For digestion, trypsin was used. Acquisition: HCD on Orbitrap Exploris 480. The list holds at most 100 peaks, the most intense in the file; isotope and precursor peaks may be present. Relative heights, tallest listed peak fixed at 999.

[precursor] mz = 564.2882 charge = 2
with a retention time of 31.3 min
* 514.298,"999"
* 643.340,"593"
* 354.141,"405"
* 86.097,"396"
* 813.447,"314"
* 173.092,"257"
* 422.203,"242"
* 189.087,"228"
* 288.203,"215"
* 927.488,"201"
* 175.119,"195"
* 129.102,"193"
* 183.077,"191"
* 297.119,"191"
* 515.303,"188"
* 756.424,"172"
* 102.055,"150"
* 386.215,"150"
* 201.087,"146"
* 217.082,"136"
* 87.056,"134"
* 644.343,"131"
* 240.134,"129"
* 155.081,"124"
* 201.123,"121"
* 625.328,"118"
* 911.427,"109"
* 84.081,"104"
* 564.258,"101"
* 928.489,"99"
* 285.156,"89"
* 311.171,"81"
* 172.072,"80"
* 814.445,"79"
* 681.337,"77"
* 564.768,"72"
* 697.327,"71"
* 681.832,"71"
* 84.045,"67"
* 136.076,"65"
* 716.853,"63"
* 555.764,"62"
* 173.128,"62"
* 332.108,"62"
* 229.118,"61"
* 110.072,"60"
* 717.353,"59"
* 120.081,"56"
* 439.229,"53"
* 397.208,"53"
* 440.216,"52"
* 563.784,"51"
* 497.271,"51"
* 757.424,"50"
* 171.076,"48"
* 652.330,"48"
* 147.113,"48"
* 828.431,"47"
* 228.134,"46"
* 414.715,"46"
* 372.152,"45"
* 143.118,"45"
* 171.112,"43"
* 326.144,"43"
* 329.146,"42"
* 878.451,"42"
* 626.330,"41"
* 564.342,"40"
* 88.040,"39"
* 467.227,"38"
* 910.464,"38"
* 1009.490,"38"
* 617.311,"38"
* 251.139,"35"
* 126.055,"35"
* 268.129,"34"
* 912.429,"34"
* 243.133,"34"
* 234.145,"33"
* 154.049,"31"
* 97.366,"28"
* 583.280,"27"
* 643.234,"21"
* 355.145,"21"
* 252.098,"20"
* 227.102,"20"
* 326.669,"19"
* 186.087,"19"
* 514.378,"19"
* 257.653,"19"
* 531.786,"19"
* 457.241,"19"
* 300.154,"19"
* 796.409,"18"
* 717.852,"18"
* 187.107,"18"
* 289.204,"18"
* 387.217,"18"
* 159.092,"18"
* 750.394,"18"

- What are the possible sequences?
  1) EANGLEPEIR (confidence 0.99)

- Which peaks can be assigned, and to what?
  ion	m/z
y(4)	514.298
y(5)	643.340
b(4)-H2O	354.141
imm L/I	86.097
y(7)	813.447
a(2)	173.092
y(2)	288.203
y(8)	927.488
y(1)	175.119
b(2)-H2O	183.077
b(3)-H2O	297.119
y(4)+i	515.303
y(6)	756.424
a(1)	102.055
b(2)	201.087
imm N	87.056
y(5)+i	644.343
y(5)-H2O	625.328
y(8)+i	928.489
internal NGL	285.156
internal NG	172.072
y(7)+i	814.445
imm E-H2O	84.045
y(4)-NH3	497.271
y(6)+i	757.424
b(4)	372.152
internal GL-CO	143.118
internal GL	171.112
y(5)-H2O+i	626.330
b(5)-H2O	467.227
y(8)-NH3	910.464
internal LE	243.133
b(4)-H2O+i	355.145
internal EP	227.102
internal AN	186.087
internal GLE	300.154
y(2)+i	289.204
Likely co-fragmented peptide: SEDVNWYSK (2+), giving y(1) 147.113, b(2) 217.082, y(2) 234.145, b(3) 332.108, y(3) 397.208, y(5) 697.327, y(7) 911.427